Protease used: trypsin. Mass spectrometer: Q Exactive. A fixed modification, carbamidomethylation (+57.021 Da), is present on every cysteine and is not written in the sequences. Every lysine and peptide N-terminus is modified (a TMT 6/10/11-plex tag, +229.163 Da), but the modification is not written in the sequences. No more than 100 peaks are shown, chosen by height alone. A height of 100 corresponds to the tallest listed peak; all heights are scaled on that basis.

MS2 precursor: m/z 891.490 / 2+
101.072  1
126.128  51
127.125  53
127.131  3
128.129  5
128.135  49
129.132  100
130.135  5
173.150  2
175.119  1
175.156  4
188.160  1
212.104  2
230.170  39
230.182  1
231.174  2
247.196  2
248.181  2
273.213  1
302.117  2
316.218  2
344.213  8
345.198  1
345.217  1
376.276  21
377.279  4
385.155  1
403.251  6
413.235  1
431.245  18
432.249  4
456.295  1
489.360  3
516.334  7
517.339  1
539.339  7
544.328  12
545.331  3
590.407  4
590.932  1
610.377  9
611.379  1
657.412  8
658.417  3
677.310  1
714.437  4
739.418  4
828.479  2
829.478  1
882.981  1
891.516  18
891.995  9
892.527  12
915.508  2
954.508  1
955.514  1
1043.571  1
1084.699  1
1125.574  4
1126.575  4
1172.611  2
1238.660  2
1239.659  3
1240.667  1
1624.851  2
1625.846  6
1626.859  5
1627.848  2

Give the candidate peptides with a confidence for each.
NSIIGNSQEAYK
How sure: very strong, 99%

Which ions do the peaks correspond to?
129.132 = tag reporter; 127.125 = tag reporter; 126.128 = tag reporter; 128.135 = tag reporter; 230.170 = whole tag; 376.276 = y1; 431.245 = b2; 544.328 = b3; 610.377 = y3; 657.412 = b4; 344.213 = b1; 539.339 = y2; 516.334 = a3; 403.251 = a2; 130.135 = tag reporter; 128.129 = tag reporter; 1125.574 = y8; 739.418 = y4; 1126.575 = y8 13C; 432.249 = b2 13C; 377.279 = y1 13C; 714.437 = b5; 545.331 = b3 13C; 658.417 = b4 13C; 127.131 = tag reporter; 231.174 = whole tag 13C; 828.479 = b6; 915.508 = b7; 316.218 = a1; 1172.611 = b9; 1238.660 = y9; 611.379 = y3 13C; 413.235 = b2-H2O; 517.339 = a3 13C; 954.508 = y6; 101.072 = imm. Q; 829.478 = b6 13C; 955.514 = y6 13C; 345.217 = b1 13C; 1043.571 = b8; 882.981 = precursor-NH3++

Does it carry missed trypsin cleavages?
None.

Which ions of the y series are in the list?
y1, y2, y3, y4, y6, y8 and y9.